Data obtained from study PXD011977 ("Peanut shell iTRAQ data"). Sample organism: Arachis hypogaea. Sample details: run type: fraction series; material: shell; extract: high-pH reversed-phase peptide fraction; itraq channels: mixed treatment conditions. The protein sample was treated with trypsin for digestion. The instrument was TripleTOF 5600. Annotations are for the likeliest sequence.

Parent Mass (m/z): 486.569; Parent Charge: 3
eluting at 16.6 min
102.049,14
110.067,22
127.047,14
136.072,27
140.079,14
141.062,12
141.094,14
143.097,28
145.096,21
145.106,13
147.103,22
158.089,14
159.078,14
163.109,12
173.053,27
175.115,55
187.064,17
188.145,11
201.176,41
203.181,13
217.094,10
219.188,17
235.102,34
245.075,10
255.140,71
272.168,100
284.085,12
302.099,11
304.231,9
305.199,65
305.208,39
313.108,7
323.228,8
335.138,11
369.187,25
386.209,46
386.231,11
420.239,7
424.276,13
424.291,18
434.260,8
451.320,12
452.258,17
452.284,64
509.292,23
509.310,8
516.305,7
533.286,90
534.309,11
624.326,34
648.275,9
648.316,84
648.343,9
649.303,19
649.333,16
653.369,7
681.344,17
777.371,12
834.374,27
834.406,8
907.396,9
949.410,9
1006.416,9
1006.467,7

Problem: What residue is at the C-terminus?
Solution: Arginine (R)

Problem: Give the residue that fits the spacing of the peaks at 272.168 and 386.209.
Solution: The residue mass of asparagine (N) is 114.043, which matches the gap of 114.041.

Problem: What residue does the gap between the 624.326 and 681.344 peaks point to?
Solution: Here the gap is 57.018, a match for glycine (G) with its residue mass of 57.021.

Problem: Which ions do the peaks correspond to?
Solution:
272.168	y2
386.209	y3
533.286	y4
648.316	y5
834.374	y7
949.410	y8
1006.416	y9
452.284	b1
509.310	b2
624.326	b3
681.344	b4
369.187	y3-17
907.396	b6-18
424.291	a1
302.099	internal N(+0.98)GE

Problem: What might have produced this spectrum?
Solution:
1) (+304.21)-FGN(+0.98)GEDFNPR (prob. 99%)

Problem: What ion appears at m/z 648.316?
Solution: The ion at m/z 648.316 is y5, corresponding to the last 5 residues (DFNPR), charge 1+.

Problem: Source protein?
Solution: Protein argonaute (Ahy_A07g031552, A0A445C479), residues 467 to 476.